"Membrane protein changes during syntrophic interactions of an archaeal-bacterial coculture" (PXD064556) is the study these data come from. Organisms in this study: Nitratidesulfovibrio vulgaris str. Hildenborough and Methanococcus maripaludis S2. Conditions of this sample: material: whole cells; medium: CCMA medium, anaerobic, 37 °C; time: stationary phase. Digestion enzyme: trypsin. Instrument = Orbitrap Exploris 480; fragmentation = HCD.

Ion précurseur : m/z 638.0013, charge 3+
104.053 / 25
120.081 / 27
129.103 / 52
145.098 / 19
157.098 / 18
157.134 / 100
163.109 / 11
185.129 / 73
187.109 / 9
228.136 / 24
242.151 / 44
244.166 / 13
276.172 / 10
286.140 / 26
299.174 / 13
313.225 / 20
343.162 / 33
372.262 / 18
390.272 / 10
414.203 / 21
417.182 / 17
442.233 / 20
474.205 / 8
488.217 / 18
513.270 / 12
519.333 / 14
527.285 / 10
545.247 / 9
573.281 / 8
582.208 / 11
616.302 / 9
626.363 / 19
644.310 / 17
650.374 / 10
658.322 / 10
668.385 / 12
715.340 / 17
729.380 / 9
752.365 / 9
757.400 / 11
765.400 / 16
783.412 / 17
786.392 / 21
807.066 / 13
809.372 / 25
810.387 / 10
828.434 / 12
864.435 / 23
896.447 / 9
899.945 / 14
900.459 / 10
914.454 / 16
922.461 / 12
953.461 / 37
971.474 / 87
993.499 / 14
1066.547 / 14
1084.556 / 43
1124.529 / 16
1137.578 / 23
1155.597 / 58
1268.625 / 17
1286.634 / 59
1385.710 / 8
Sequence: IAGVADVMALGMDM(+15.99)FKVK (confidence 0.99)
Modifications: oxidation on M14; Chemical formula: C84H142N20O24S3; Monoisotopic mass: 1910.9668 Da; Mass error: +8.0 ppm; Share of listed intensity explained: 70%; Cleavages seen: 12 of 17
What each peak is:
104.053 / 25 = M immonium
120.081 / 27 = F immonium
129.103 / 52 = y1-18
145.098 / 19 = ?
157.098 / 18 = internal GV
157.134 / 100 = a2
163.109 / 11 = ?
185.129 / 73 = b2
187.109 / 9 = ?
228.136 / 24 = internal AGV
242.151 / 44 = b3
244.166 / 13 = ?
276.172 / 10 = internal FK
286.140 / 26 = internal VAD
299.174 / 13 = internal AGVA
313.225 / 20 = ?
343.162 / 33 = internal GVAD
372.262 / 18 = ?
390.272 / 10 = ?
414.203 / 21 = ?
417.182 / 17 = internal ADVM
442.233 / 20 = ?
474.205 / 8 = ?
488.217 / 18 = ?
513.270 / 12 = ?
519.333 / 14 = ?
527.285 / 10 = b6
545.247 / 9 = ?
573.281 / 8 = ?
582.208 / 11 = ?
616.302 / 9 = ?
626.363 / 19 = ?
644.310 / 17 = ?
650.374 / 10 = ?
658.322 / 10 = ?
668.385 / 12 = y5
715.340 / 17 = ?
729.380 / 9 = ?
752.365 / 9 = ?
757.400 / 11 = b8
765.400 / 16 = y6-18
783.412 / 17 = y6
786.392 / 21 = y14^2
807.066 / 13 = ?
809.372 / 25 = ?
810.387 / 10 = ?
828.434 / 12 = b9
864.435 / 23 = y16^2
896.447 / 9 = y7-18
899.945 / 14 = y17^2
900.459 / 10 = ?
914.454 / 16 = y7
922.461 / 12 = ?
953.461 / 37 = y8-18
971.474 / 87 = y8
993.499 / 14 = ?
1066.547 / 14 = y9-18
1084.556 / 43 = y9
1124.529 / 16 = ?
1137.578 / 23 = y10-18
1155.597 / 58 = y10
1268.625 / 17 = y11-18
1286.634 / 59 = y11
1385.710 / 8 = y12